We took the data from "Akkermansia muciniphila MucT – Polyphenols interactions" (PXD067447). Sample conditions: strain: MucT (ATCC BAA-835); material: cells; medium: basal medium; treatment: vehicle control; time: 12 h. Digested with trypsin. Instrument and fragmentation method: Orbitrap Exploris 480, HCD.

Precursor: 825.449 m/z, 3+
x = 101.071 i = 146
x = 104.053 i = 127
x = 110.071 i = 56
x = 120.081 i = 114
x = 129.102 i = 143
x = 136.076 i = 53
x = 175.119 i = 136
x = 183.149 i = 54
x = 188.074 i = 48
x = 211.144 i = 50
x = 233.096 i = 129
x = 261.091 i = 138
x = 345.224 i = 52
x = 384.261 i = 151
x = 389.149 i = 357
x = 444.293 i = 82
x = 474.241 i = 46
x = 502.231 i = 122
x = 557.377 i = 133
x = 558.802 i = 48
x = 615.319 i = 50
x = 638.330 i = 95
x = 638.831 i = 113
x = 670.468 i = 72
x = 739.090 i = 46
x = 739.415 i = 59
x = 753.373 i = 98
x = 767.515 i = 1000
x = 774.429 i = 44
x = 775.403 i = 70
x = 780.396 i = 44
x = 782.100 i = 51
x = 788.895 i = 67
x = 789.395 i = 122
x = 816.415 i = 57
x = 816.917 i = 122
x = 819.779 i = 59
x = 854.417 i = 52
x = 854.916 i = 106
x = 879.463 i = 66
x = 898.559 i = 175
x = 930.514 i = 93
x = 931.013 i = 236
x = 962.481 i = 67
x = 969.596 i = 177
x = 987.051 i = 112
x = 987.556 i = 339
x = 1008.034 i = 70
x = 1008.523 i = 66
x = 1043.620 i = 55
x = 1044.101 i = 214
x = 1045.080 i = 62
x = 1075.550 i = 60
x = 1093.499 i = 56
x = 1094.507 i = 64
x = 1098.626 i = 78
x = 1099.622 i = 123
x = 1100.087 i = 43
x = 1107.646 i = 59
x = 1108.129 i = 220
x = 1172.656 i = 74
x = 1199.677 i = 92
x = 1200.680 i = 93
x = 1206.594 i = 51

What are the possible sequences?
MEQILGRKFGDTEAMPLLVAVR, probability 0.99

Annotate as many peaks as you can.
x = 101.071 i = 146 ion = imm(Q)
x = 104.053 i = 127 ion = imm(M)
x = 110.071 i = 56 ion = n/a
x = 120.081 i = 114 ion = imm(F)
x = 129.102 i = 143 ion = n/a
x = 136.076 i = 53 ion = n/a
x = 175.119 i = 136 ion = y1
x = 183.149 i = 54 ion = PL-CO internal
x = 188.074 i = 48 ion = n/a
x = 211.144 i = 50 ion = PL internal
x = 233.096 i = 129 ion = a2
x = 261.091 i = 138 ion = b2
x = 345.224 i = 52 ion = y3
x = 384.261 i = 151 ion = y7++
x = 389.149 i = 357 ion = b3
x = 444.293 i = 82 ion = y4
x = 474.241 i = 46 ion = a4
x = 502.231 i = 122 ion = b4
x = 557.377 i = 133 ion = y5
x = 558.802 i = 48 ion = n/a
x = 615.319 i = 50 ion = b5
x = 638.330 i = 95 ion = b11++
x = 638.831 i = 113 ion = b11++ isotope
x = 670.468 i = 72 ion = y6
x = 739.090 i = 46 ion = n/a
x = 739.415 i = 59 ion = n/a
x = 753.373 i = 98 ion = b13++
x = 767.515 i = 1000 ion = y7
x = 774.429 i = 44 ion = n/a
x = 775.403 i = 70 ion = n/a
x = 780.396 i = 44 ion = n/a
x = 782.100 i = 51 ion = n/a
x = 788.895 i = 67 ion = b14++
x = 789.395 i = 122 ion = b14++ isotope
x = 816.415 i = 57 ion = n/a
x = 816.917 i = 122 ion = n/a
x = 819.779 i = 59 ion = precursor-NH3+++
x = 854.417 i = 52 ion = b15++
x = 854.916 i = 106 ion = b15++ isotope
x = 879.463 i = 66 ion = n/a
x = 898.559 i = 175 ion = y8
x = 930.514 i = 93 ion = y17++
x = 931.013 i = 236 ion = n/a
x = 962.481 i = 67 ion = n/a
x = 969.596 i = 177 ion = y9
x = 987.051 i = 112 ion = y18++
x = 987.556 i = 339 ion = n/a
x = 1008.034 i = 70 ion = n/a
x = 1008.523 i = 66 ion = n/a
x = 1043.620 i = 55 ion = n/a
x = 1044.101 i = 214 ion = n/a
x = 1045.080 i = 62 ion = n/a
x = 1075.550 i = 60 ion = n/a
x = 1093.499 i = 56 ion = n/a
x = 1094.507 i = 64 ion = n/a
x = 1098.626 i = 78 ion = y10
x = 1099.622 i = 123 ion = n/a
x = 1100.087 i = 43 ion = n/a
x = 1107.646 i = 59 ion = n/a
x = 1108.129 i = 220 ion = n/a
x = 1172.656 i = 74 ion = n/a
x = 1199.677 i = 92 ion = y11
x = 1200.680 i = 93 ion = y11 isotope
x = 1206.594 i = 51 ion = n/a

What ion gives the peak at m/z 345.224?
m/z 345.224 is y3: the last 3 residues (AVR), charge 1+.

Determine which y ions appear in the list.
y1, y3, y4, y5, y6, y7, y8, y9, y10, y11, y17 and y18.